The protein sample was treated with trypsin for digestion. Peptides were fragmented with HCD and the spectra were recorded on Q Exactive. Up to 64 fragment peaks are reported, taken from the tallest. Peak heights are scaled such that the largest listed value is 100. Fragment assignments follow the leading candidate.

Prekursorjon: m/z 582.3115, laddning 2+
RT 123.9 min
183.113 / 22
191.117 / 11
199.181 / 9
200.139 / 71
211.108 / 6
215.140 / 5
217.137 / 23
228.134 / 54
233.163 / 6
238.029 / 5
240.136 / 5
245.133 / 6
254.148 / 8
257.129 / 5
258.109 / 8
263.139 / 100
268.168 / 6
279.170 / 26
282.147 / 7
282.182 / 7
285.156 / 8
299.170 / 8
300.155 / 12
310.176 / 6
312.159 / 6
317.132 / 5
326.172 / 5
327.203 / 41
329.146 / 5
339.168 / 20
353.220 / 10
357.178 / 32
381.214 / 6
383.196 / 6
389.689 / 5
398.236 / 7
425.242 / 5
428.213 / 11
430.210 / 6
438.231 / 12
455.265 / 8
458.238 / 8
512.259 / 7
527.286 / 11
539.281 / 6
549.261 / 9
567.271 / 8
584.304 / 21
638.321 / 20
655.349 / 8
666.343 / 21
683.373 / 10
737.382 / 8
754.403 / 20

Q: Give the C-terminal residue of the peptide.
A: F, that is, phenylalanine.

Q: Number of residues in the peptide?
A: The peptide is 11 residues long.

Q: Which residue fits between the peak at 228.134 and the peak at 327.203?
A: Taking the difference yields 99.069, in agreement with valine (V), residue mass 99.068.

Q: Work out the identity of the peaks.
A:
a2	200.139
b2	228.134
b3	327.203
int(VGAE)	357.178
y2	279.170
int(MI-CO)	217.137
b6	584.304
b7-NH3	666.343
b8	754.403
int(AEV)	300.155
b5-NH3	438.231
b7	683.373
int(GAE)	258.109
b8-NH3	737.382
b5	455.265
int(AEV-H2O)	282.147
b3-NH3	310.176
int(MI)	245.133
b2-NH3	211.108

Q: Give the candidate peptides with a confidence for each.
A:
1. NLVGAEVAMIF	very high, 99%

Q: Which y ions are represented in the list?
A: y2.

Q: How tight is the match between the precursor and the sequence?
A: The error is +2.4 ppm relative to the theoretical m/z of 582.3101.

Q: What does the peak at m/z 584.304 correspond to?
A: m/z 584.304: b6, the first 6 residues (NLVGAE), charge 1+.

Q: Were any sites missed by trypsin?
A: No site was missed.